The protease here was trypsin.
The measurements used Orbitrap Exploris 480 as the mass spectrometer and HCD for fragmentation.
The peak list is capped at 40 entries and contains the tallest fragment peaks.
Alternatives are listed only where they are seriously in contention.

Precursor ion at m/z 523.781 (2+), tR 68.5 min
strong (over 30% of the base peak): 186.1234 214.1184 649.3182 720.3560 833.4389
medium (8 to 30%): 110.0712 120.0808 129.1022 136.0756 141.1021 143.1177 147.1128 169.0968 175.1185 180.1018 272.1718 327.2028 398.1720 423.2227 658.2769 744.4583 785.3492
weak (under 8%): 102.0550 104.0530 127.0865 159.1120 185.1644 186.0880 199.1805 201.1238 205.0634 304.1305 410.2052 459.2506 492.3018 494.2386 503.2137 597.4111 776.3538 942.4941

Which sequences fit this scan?
* NVLAPEFEK, almost certain, 99%

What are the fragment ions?
147.1128	y1
423.2227	y3
649.3182	y5
720.3560	y6
833.4389	y7
214.1184	b2
327.2028	b3
129.1022	y1-H2O
186.1234	a2
141.1021	internal AP-CO
169.0968	internal AP
503.2137	internal PEFE
102.0550	immonium E
120.0808	immonium F

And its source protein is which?
Extracellular solute-binding protein (RL0639, Q1MLM0, Rhizobium johnstonii), residues 60 to 68 (not unique: other genes encoding it, 16).